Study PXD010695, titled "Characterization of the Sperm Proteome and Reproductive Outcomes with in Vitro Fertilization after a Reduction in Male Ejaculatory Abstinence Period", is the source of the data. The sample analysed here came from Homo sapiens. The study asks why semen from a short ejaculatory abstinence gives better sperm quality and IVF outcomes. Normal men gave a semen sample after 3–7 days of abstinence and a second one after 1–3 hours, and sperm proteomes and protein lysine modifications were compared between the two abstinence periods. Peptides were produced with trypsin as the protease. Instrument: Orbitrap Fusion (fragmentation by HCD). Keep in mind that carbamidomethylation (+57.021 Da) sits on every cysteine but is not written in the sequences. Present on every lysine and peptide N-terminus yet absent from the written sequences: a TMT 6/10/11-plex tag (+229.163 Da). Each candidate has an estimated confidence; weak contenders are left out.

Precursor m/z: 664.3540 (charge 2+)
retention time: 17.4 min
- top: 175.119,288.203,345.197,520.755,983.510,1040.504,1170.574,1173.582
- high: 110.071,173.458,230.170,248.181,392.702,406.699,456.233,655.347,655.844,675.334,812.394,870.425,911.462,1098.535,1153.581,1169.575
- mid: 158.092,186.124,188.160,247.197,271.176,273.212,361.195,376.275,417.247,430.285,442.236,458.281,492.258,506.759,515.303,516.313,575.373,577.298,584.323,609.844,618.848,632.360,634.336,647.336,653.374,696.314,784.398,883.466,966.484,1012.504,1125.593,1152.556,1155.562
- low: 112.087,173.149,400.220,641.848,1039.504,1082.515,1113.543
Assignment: DLGCHVELR, near certain, 99%
Modifications: only the fixed ones; Theoretical neutral mass: 1326.6917 Da; Explained intensity: 67%; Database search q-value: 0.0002; Protein match: Armadillo repeat-containing protein 6 (ARMC6, Q6NXE6); Position in protein: 481-489
Labelled peaks: 175.119 [y1], 288.203 [y2], 417.247 [y3], 516.313 [y4], 653.374 [y5], 870.425 [y7], 983.510 [y8], 492.258 [y8 2+], 345.197 [b1], 458.281 [b2], 515.303 [b3], 675.334 [b4], 812.394 [b5], 406.699 [b5 2+], 911.462 [b6], 456.233 [b6 2+], 1040.504 [b7], 520.755 [b7 2+], 1153.581 [b8], 577.298 [b8 2+], 158.092 [y1-NH3], 271.176 [y2-NH3], 400.220 [y3-NH3], 966.484 [y8-NH3], 430.285 [a2], 647.336 [a4], 784.398 [a5], 883.466 [a6], 1012.504 [a7], 1125.593 [a8], 655.347 [p-H2O 2+], 655.844 [p-NH3 2+], 110.071 [H immonium], 112.087 [R-NH3 immonium], 230.170 [intact tag]